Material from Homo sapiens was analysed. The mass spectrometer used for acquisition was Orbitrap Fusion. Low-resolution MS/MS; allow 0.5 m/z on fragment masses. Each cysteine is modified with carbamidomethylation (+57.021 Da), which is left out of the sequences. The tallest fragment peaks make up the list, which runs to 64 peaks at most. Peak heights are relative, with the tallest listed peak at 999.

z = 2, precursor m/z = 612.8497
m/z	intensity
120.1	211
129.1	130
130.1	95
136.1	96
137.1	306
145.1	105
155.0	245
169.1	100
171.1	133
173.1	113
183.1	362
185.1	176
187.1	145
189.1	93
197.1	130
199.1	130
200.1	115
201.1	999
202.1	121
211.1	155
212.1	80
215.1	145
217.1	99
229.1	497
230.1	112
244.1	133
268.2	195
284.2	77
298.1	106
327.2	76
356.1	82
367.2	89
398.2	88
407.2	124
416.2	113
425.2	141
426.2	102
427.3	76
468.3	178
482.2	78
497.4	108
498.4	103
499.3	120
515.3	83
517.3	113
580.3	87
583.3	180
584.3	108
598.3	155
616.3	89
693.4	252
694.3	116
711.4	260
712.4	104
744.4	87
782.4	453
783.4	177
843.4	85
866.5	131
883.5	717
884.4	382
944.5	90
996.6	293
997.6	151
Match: EVITAQDTVIK[Label:13C(6)15N(2)]
Probability correct: 99%
Chemical formula: C47[13C]6H93N11[15N]2O19
Mass error: -0.3 ppm
Bond coverage: 9 of 10
Protein: Structural maintenance of chromosomes protein 2 (SMC2, O95347)
Position in protein: 880-890
Neutral mass: 1223.685 Da
Interpreted peaks:
120.1	211	?
129.1	130	?
130.1	95	?
136.1	96	?
137.1	306	y1-H2O
145.1	105	?
155.0	245	y1
169.1	100	?
171.1	133	?
173.1	113	?
183.1	362	?
185.1	176	?
187.1	145	?
189.1	93	?
197.1	130	?
199.1	130	?
200.1	115	?
201.1	999	a2
202.1	121	?
211.1	155	b2-H2O
212.1	80	?
215.1	145	?
217.1	99	?
229.1	497	b2
230.1	112	?
244.1	133	?
268.2	195	y2
284.2	77	?
298.1	106	?
327.2	76	?
356.1	82	?
367.2	89	y3
398.2	88	?
407.2	124	?
416.2	113	?
425.2	141	b4-H2O
426.2	102	?
427.3	76	?
468.3	178	y4
482.2	78	?
497.4	108	?
498.4	103	?
499.3	120	?
515.3	83	?
517.3	113	?
580.3	87	?
583.3	180	y5
584.3	108	?
598.3	155	?
616.3	89	?
693.4	252	y6-H2O
694.3	116	?
711.4	260	y6
712.4	104	y6+i
744.4	87	?
782.4	453	y7
783.4	177	y7+i
843.4	85	?
866.5	131	y8-NH3
883.5	717	y8
884.4	382	y8+i
944.5	90	?
996.6	293	y9
997.6	151	y9+i